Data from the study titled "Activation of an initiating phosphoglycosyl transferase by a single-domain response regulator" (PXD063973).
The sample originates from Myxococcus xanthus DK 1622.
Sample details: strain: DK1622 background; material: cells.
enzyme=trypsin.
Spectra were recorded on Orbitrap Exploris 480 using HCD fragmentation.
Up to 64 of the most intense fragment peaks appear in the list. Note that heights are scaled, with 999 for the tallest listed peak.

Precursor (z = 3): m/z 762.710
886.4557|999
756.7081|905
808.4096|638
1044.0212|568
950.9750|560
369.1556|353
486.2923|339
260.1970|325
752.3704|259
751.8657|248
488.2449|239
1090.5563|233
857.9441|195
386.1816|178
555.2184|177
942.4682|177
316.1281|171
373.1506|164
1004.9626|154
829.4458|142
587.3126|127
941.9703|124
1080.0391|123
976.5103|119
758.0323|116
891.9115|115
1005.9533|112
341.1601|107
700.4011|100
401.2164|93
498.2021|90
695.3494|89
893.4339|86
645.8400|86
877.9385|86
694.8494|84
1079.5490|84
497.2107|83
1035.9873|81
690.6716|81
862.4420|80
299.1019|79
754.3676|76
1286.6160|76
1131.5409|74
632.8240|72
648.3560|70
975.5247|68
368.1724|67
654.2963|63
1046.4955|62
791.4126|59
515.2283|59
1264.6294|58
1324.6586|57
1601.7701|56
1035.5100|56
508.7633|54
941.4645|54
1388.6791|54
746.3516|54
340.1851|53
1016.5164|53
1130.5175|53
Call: QAWEGVLNSAVDRMNEPEIK [firm, 99%]
Mods: none
Calculated monoisotopic mass: 2285.1110 Da
Share of listed intensity explained: 73%
Backbone bonds with an ion: 12 of 19
Taxon: Myxococcus xanthus
Observed mass: 2285.108 Da
Assigned peaks:
y2	260.1970
internal WE	316.1281
internal PEI	340.1851
b3-H2O	368.1724
b3-NH3	369.1556
internal WEG	373.1506
b3	386.1816
y4	486.2923
b4-H2O	497.2107
b4-NH3	498.2021
y8++	508.7633
b4	515.2283
b5-NH3	555.2184
b6-NH3	654.2963
y12++	694.8494
y12++ isotope	695.3494
y13++	751.8657
y13++ isotope	752.3704
p-H2O+++	756.7081
y14++	808.4096
y15++	857.9441
y16-NH3++	877.9385
y16++	886.4557
b16-H2O++	891.9115
y17-H2O++	941.9703
y17-NH3++	942.4682
y17++	950.9750
b18-H2O++	1004.9626
y8	1016.5164
y18-NH3++	1035.5100
y18++	1044.0212
y19++	1079.5490
y9	1131.5409
y12	1388.6791